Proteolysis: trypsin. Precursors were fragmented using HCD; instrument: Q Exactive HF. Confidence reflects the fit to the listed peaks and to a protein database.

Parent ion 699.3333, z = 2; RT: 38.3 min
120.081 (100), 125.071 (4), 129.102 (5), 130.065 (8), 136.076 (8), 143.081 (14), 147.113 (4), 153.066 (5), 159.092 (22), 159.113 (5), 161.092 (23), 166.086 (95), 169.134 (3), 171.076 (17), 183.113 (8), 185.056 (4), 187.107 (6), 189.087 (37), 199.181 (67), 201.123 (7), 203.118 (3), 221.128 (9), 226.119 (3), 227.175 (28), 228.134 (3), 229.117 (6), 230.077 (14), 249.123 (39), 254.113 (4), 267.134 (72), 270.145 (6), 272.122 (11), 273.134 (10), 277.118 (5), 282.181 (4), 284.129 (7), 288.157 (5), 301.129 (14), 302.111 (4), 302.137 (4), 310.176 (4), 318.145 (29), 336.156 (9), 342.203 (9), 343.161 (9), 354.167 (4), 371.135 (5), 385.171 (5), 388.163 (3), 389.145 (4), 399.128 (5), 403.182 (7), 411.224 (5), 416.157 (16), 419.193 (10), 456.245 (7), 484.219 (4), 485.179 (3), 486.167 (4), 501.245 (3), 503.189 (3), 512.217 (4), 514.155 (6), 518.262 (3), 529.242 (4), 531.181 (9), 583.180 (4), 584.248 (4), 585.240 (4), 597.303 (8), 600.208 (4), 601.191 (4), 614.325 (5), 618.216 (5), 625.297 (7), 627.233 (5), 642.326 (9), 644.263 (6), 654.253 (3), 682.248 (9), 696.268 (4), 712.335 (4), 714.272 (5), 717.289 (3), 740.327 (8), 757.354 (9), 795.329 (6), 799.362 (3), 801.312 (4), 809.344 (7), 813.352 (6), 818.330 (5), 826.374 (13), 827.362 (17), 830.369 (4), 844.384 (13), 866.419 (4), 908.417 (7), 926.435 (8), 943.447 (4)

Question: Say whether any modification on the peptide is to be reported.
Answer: No modification to report.

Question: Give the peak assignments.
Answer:
120.081,imm. F
166.086,y1
267.134,y2
199.181,a2
249.123,y2-H2O
189.087,int. TS
227.175,b2
161.092,int. TS-CO
159.092,imm. W
171.076,int. TS-H2O
827.362,b7-NH3
416.157,int. DNW
301.129,int. NW
230.077,int. DN
826.374,b7-H2O
844.384,b7
273.134,int. NW-CO
757.354,b6
336.156,y3-H2O
342.203,b3
343.161,int. LDN
642.326,b5
531.181,int. DNWD
183.113,int. VT-H2O
740.327,b6-NH3
625.297,b5-NH3
456.245,b4
403.182,int. DSVT
201.123,int. VT
270.145,int. SVT-H2O
187.107,int. SV
229.117,int. LD
159.113,int. SV-CO
288.157,int. SVT
371.135,int. WDS-H2O
302.137,int. DSV
389.145,int. WDS
943.447,b8
529.242,int. LDNW
302.111,int. WD
354.167,y3
503.189,int. NWDS

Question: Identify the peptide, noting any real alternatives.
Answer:
- LLDNWDSVTSTF (near certain, 99%)